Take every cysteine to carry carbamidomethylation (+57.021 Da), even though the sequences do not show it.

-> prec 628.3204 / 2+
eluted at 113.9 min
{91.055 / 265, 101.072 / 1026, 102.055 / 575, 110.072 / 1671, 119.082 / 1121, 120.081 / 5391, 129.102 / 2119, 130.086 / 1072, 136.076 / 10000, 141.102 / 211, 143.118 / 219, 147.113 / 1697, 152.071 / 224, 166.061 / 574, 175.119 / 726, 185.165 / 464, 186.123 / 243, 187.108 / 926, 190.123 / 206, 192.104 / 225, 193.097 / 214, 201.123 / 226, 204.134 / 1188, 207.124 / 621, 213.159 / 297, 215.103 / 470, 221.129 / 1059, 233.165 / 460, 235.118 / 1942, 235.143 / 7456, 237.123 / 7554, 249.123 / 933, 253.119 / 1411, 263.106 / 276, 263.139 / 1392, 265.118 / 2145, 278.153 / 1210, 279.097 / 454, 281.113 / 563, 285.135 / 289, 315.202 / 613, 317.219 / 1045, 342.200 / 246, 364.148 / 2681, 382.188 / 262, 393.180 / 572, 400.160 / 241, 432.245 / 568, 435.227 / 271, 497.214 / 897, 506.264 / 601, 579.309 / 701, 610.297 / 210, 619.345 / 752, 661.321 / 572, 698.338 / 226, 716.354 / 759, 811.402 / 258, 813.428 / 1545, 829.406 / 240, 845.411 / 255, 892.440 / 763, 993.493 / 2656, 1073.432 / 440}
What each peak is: 129.102 [y1-H2O] | 130.086 [y1-NH3] | 136.076 [immonium Y] | 147.113 [y1] | 235.143 [a2] | 263.139 [b2] | 278.153 [y2] | 342.200 [internal DLL] | 393.180 [y3] | 506.264 [y4] | 619.345 [y5] | 892.440 [y8] | 993.493 [y9]
Peptide candidates:
1. YVTGTDLLDMK (prob. 90%)
PTMs: none | Molecular formula: C55H90N12O19S | Monoisotopic mass: 1254.6166 Da | Backbone bonds with an ion: 7 of 10 | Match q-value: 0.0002 | Protein: Transmembrane p24 trafficking protein 5 (TMED5, A0A674GLW1) | Position in protein: 140-150 | Species: Taeniopygia guttata | Measured neutral mass: 1254.626 Da | Residues whose order the peaks leave open: Y1-V2, G4-D6

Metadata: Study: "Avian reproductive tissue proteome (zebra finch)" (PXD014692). Species of origin: Taeniopygia guttata. Recorded for this sample: run type: fraction series; extract: RIPA buffer protein extract, SDS-PAGE in-gel tryptic digest. Proteolytic enzyme: trypsin. Instrument used: Q Exactive. Fragmentation used: HCD.